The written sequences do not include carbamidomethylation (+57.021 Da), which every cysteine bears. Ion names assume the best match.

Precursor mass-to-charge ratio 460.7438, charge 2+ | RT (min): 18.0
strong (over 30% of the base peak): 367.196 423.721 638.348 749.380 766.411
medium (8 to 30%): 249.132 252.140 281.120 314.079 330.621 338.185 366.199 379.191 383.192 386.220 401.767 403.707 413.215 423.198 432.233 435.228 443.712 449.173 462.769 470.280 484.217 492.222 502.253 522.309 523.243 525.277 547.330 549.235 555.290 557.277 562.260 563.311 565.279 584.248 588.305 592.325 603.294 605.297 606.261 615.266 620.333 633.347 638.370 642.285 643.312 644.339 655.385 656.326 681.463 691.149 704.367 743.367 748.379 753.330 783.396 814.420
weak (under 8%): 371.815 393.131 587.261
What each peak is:
638.348 y6
766.411 y7
749.380 y7-NH3
423.721 y8-NH3^2
367.196 y3
620.333 y6-H2O
432.233 y8^2
423.198 b5-H2O
563.311 y5-H2O
Putative IDs:
#1 GPQGTLYGK, probability 0.95
Mods: none | Chemical formula: C41H65N11O13 | Theoretical neutral mass: 919.4763 Da | Precursor error: -3.6 ppm | Explained intensity: 33% | Precursor neutral mass: 919.473 Da | Order taken from the database: G4-L6, Y7-K9

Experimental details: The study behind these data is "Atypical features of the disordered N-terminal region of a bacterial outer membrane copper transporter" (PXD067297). The sample under study is from Caulobacter vibrioides NA1000. Proteolysis was carried out with trypsin. For these measurements the instrument was timsTOF Pro.